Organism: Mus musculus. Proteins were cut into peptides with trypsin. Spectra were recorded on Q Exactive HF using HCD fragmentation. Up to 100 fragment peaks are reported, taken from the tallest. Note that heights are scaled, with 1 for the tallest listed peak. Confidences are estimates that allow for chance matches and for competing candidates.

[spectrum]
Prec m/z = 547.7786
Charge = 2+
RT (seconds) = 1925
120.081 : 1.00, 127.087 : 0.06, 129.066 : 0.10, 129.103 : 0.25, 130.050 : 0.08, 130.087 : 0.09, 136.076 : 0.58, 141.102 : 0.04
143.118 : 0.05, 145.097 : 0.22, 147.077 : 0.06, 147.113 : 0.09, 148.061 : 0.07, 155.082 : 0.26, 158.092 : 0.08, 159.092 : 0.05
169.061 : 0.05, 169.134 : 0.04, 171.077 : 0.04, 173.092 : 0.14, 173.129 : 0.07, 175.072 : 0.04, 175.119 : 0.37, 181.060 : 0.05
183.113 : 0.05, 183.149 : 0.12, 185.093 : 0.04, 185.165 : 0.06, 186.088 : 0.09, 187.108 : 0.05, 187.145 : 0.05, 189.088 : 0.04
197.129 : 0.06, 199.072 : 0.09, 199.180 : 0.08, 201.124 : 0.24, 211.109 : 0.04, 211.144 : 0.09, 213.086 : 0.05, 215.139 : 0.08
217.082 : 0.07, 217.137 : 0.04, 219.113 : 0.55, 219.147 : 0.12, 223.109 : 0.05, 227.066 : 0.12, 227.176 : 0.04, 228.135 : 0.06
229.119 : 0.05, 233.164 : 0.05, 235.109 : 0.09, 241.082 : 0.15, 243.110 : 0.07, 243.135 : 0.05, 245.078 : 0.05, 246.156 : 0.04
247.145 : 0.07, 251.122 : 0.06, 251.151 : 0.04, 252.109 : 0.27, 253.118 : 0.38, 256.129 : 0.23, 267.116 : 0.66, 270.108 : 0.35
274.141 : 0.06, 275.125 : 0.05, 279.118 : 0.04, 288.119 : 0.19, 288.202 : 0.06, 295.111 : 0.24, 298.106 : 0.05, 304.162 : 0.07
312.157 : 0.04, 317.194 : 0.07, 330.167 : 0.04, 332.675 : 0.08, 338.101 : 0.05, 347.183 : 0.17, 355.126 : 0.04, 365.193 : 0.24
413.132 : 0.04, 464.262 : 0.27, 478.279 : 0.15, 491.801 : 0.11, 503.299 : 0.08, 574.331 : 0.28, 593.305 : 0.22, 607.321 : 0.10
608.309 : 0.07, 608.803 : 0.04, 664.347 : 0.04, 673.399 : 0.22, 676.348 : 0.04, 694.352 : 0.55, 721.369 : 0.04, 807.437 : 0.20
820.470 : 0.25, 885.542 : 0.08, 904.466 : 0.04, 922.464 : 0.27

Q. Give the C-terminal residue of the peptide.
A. The residue is arginine (R).

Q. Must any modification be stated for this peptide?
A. Negative.

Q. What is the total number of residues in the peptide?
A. It contains 10 residues.

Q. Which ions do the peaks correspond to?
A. 175.119 -> y1, 246.156 -> y2, 317.194 -> y3, 464.262 -> y4, 593.305 -> y5, 694.352 -> y6, 807.437 -> y7, 922.464 -> y8, 173.092 -> b2, 288.119 -> b3, 158.092 -> y1-NH3, 676.348 -> y6-H2O, 155.082 -> b2-H2O, 270.108 -> b3-H2O, 145.097 -> a2, 312.157 -> internal TDL-H2O, 330.167 -> internal TDL, 120.081 -> F immonium

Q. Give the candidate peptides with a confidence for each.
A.
  ATDLTEFAAR - 0.99

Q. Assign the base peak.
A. The identity of the m/z 120.081 peak is F immonium: the immonium ion of phenylalanine.

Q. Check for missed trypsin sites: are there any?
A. No missed cleavages.

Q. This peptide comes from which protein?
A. 3-ketoacyl-CoA thiolase, mitochondrial (Acaa2, Q8BWT1), residues 29 to 38.

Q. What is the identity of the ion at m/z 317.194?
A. At m/z 317.194: y3, corresponding to the last 3 residues (AAR), charge 1+.